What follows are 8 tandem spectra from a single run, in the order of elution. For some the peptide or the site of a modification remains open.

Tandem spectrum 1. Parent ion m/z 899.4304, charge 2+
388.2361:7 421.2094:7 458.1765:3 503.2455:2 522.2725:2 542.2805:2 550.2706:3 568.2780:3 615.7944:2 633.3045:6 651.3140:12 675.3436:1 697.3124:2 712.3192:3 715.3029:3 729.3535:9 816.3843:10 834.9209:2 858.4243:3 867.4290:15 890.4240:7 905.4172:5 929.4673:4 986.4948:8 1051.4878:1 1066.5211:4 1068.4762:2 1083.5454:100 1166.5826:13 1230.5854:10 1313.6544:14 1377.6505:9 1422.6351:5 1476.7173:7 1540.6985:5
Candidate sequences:
1. EKYFM[Oxidation]PGLSPEDAAAR | firm
Molecular formula: C79H120N20O26S
Error: +3.3 ppm
Observed mass: 1796.846 Da
Labelled peaks: y4 388.24, b3 421.21, internal YFM[Oxidation] 458.18, y11^2 542.28, b4-H2O 550.27, b4 568.28, y12^2 615.79, b5-CH4SO 651.31, b5-H2O 697.31, y7-NH3 712.32, b5 715.30, y7 729.35, y8 816.38, y15^2 834.92, prec-CH4SO^2 867.43, prec-H2O^2 890.42, y9 929.47, y10 986.49, b9-H2O 1051.49, y11-NH3 1066.52, y11 1083.55, y12-CH4SO 1166.58, y12 1230.59, y13-CH4SO 1313.65, y13 1377.65, y14-CH4SO 1476.72, y14 1540.70

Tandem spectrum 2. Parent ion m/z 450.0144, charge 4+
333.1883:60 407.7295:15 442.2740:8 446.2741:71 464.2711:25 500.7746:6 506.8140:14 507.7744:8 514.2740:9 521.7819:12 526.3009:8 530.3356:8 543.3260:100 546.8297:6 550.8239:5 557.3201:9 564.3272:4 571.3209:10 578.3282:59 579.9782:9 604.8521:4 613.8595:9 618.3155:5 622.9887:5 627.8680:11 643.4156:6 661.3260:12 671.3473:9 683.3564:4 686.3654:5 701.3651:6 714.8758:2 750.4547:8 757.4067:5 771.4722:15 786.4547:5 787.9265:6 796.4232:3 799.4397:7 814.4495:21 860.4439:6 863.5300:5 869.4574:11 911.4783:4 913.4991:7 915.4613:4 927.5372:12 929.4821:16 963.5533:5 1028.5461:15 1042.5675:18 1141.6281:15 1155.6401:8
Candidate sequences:
1. KPAM[Oxidation]KEIIIDVPLASR | firm
Molecular formula: C80H141N21O23S
Error: +3.1 ppm
Observed mass: 1796.028 Da
Labelled peaks: y3 333.19, b7^2 407.73, y4 446.27, b8^2 464.27, y5-NH3 526.30, y5 543.33, b10^2 578.33, y11-NH3^2 604.85, b11^2 627.87, b6-H2O 683.36, b6 701.37, b7-CH4SO 750.45, y14^2 786.45, b7 814.45, b8 927.54, b10 1155.64

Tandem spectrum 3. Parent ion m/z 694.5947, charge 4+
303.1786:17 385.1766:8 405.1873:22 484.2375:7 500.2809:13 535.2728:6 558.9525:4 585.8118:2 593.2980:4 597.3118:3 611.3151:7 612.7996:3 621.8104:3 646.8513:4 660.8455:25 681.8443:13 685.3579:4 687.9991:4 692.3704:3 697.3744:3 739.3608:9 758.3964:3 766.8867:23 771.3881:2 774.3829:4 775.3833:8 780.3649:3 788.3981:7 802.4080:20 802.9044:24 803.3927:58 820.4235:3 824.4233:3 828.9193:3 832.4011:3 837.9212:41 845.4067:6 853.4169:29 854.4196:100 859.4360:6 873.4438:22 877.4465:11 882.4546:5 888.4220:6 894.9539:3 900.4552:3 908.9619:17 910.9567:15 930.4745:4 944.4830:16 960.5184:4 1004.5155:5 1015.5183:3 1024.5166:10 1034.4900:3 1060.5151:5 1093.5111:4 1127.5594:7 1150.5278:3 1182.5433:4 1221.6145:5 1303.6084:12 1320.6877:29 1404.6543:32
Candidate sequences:
1. KAVEIHHGWYVPDAAAAAPSEAVPM[Oxidation]AA | good
Molecular formula: C125H187N33O37S
Error: +0.4 ppm
Observed mass: 2774.350 Da
Labelled peaks: y4 405.19, internal PSEAV 484.24, b14^3 535.27, b15^3 558.95, b10^2 611.32, b11^2 660.85, b13^2 766.89, b14^2 802.41, b14^2 isotope 802.90, b15-H2O^2 828.92, b15^2 837.92, b16^2 873.44, y9 888.42, b17-NH3^2 900.46, b17^2 908.96, b18^2 944.48, b22-H2O^2 1127.56, b10 1221.61, b11 1320.69

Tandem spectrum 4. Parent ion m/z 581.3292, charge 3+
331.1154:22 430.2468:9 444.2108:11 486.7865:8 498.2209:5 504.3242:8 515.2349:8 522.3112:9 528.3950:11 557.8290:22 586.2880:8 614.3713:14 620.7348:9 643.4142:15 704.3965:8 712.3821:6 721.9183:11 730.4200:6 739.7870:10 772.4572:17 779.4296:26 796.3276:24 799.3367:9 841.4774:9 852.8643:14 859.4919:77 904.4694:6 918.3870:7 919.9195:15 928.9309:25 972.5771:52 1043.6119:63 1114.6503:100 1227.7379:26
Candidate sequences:
1. EKELQAAIVENEKLK | good
Molecular formula: C76H132N20O26
Error: +2.1 ppm
Observed mass: 1740.966 Da
Labelled peaks: y7^2 430.25, y8^2 486.79, y9^2 522.31, y10^2 557.83, y7-H2O 841.48, y7 859.49, y8 972.58, y9 1043.61, y10 1114.65

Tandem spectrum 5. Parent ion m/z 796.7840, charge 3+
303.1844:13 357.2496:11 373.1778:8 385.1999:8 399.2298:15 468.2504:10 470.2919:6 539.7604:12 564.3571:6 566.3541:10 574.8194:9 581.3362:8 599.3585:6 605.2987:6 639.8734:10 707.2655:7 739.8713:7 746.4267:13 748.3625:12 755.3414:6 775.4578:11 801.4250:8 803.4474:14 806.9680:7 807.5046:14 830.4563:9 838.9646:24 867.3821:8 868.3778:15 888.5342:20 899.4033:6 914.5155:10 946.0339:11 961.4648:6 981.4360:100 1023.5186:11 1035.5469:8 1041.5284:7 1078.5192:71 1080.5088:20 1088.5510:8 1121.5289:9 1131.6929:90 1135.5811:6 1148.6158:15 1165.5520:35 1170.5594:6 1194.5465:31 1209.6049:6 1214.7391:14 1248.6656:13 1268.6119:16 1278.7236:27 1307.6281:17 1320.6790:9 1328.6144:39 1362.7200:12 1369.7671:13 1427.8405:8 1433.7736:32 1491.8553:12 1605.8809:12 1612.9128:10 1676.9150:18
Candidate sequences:
1. LLGDVTIANGGVM[Oxidation]PNIHSLLLPK | good
Molecular formula: C107H182N28O31S
Error: +2.3 ppm
Observed mass: 2387.330 Da
Labelled peaks: y3 357.25, b4 399.23, y10^2 566.35, b6-H2O 581.34, y11^2 639.87, y14^2 746.43, prec-CH4SO^3 775.46, y15^2 803.45, y16-CH4SO^2 806.97, y7 807.50, y16-NH3^2 830.46, y16^2 838.96, y18^2 946.03, y10 1131.69, y11-CH4SO 1214.74, y11 1278.72, y14-CH4SO 1427.84, y14 1491.86, y15 1605.88, y16 1676.92

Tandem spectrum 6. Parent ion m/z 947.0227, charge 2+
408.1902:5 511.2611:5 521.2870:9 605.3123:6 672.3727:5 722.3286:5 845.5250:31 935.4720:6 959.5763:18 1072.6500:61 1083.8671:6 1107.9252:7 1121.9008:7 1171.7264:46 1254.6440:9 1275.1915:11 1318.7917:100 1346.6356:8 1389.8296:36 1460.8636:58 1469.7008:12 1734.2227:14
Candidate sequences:
1. GEVM[Oxidation]AAFVLNPLLYALR | good
Molecular formula: C88H141N21O23S
Error: +4.1 ppm
Observed mass: 1892.031 Da
Labelled peaks: b7 722.33, y7 845.53, y8 959.58, y9 1072.65, y10 1171.73, y11 1318.79, y12 1389.83, y13 1460.86

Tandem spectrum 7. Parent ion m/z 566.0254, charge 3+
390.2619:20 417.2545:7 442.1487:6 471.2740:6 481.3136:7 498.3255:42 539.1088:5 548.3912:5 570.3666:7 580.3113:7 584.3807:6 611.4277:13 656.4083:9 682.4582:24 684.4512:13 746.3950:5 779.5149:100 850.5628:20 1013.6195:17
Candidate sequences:
1. FLVPLIYAPALPLIR | good
Molecular formula: C86H138N18O17
Error: +3.3 ppm
Observed mass: 1695.054 Da
Labelled peaks: y7^2 390.26, y4-NH3 481.31, b5 570.37, y5 611.43, y6 682.46, y7 779.51, y8 850.56, y9 1013.62

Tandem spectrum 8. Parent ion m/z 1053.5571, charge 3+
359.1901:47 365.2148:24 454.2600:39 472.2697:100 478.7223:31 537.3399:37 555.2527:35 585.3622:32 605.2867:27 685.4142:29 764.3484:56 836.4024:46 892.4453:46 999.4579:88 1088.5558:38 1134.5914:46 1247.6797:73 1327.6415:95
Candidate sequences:
1. ITSVAIPIALAASSLYM[Oxidation]IGTGIYNM[Oxidation]SNGIGK | tentative
Observed mass: 3157.649 Da
Labelled peaks: b5-H2O 454.26, b5 472.27, internal PIALAA 537.34, b6 585.36, y8 836.40, y9 999.46, y13 1327.64

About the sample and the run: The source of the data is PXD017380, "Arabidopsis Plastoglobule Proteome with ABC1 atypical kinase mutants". Sample source (organism): Arabidopsis thaliana. Thylakoids pelleted from leaf homogenate; plastoglobules released by sonication and floated on sucrose, lyophilized; SDS-PAGE, lanes cut into 7 or 9 slices, in-gel trypsin digestion; label-free nano-LC-MS/MS on Q Exactive. Sample details: strain: Col-0; time: 2.5 weeks growth; medium: soil, 16 hour photoperiod. The sample was digested using trypsin. MS used: Q Exactive.